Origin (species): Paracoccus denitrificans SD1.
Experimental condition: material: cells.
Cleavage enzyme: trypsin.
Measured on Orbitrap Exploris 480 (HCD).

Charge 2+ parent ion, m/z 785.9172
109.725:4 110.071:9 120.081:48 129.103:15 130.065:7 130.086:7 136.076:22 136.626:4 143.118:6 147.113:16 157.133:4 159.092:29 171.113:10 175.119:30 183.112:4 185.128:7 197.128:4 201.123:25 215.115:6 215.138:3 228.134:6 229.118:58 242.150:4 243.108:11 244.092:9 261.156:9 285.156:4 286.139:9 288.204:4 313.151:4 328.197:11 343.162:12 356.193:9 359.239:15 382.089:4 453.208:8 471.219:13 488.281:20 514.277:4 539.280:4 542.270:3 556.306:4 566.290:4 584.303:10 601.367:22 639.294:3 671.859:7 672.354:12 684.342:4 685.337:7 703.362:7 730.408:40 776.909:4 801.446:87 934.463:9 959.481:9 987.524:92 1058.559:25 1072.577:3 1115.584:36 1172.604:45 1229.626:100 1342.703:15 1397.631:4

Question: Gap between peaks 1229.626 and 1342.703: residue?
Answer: Between the peaks lies a gap of 113.077, matching leucine or isoleucine (L/I), for which the residue mass is 113.084.

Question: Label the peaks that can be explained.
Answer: {"175.119": "y1 +R", "288.204": "y2 +L", "359.239": "y3 +A", "488.281": "y4 +E", "601.367": "y5 +I", "730.408": "y6 +E", "801.446": "y7 +A", "987.524": "y8 +W", "1058.559": "y9 +A", "1115.584": "y10 +G", "1172.604": "y11 +G", "1229.626": "y12 +G", "1342.703": "y13 +L", "671.859": "y13^2", "229.118": "b2 +LD", "584.303": "b7", "566.290": "b7-18", "201.123": "a2", "556.306": "a7", "776.909": "prec-18^2", "143.118": "internal-LG-28", "157.133": "internal-AL-28", "171.113": "internal-LG", "185.128": "internal-AL", "228.134": "internal-LGG", "243.108": "internal-GGGA", "285.156": "internal-LGGG", "286.139": "internal-DLG", "343.162": "internal-DLGG", "159.092": "W immonium"}

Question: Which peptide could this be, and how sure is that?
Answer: {"LDLGGGAWAEIEALR": 0.99}

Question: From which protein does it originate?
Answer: Ribonuclease (Pden_1792, A1B2Z5), residues 235 to 249.

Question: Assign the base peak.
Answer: The signal at m/z 1229.626 is annotated y12: the last 12 residues (GGGAWAEIEALR), charge 1+.

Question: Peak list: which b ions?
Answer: b2 and b7.

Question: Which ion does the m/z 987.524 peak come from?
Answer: At m/z 987.524: y8, corresponding to the last 8 residues (WAEIEALR), charge 1+.